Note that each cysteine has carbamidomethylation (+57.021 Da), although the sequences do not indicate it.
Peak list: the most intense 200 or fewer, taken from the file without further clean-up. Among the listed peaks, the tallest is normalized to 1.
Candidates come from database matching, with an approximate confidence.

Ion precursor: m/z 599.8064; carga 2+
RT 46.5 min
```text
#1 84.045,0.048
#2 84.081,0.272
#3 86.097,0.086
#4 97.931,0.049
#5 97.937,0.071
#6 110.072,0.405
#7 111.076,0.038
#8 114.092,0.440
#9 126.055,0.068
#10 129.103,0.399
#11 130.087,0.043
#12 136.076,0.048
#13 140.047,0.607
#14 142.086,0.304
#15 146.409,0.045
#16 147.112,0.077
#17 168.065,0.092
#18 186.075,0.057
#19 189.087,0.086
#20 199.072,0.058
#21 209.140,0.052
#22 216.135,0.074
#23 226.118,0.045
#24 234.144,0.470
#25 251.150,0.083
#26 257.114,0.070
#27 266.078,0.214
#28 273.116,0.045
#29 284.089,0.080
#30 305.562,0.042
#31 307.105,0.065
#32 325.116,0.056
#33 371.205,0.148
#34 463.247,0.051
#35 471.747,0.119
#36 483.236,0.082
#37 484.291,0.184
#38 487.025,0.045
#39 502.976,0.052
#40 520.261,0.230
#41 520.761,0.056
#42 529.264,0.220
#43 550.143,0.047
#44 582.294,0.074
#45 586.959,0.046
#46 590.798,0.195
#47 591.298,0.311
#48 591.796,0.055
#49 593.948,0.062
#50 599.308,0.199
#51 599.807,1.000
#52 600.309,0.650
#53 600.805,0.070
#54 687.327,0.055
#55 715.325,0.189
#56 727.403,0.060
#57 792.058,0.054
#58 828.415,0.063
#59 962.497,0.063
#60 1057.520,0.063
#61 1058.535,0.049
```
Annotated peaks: 147.112 [y1+], 234.144 [y2+], 371.205 [y3+], 484.291 [y4+], 727.403 [y6+], 471.747 [y8++], 1057.520 [y9+], 529.264 [y9++], 142.086 [b1+], 257.114 [b2+], 715.325 [b6+], 828.415 [b7+], 483.236 [b8++], 129.103 [y1-H2O+], 130.087 [y1-NH3+], 216.135 [y2-H2O+], 463.247 [y8-NH3++], 520.261 [y9-H2O++], 582.294 [b5-H2O+], 114.092 [a1+], 687.327 [a6+], 590.798 [precursor-H2O++], 591.298 [precursor-NH3++], 599.807 [precursor++], 251.150 [internal LH], 84.081 [imm. K-NH3], 86.097 [imm. L/I], 110.072 [imm. H], 111.076 [imm. H 13C], 520.761 [y9-H2O++ 13C], 591.796 [precursor-NH3++ 13C], 600.309 [precursor++ 13C]
Candidate: [+42.0106]-VDTNKDLHSK
Posterior probability: 99%
Chemical formula: C50H83N15O19
Mass error: -0.6 ppm
Intensity explained: 72%
Bond coverage: 7 of 9
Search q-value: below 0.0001
Species: Nematostella vectensis
Observed mass: 1197.598 Da

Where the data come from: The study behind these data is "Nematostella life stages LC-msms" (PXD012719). Derived from Nematostella vectensis. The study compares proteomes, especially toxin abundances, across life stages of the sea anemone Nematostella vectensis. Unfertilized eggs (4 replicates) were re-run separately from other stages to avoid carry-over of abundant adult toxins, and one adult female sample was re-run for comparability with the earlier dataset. Protein cleavage by trypsin. Acquisition details: instrument Q Exactive, fragmentation HCD.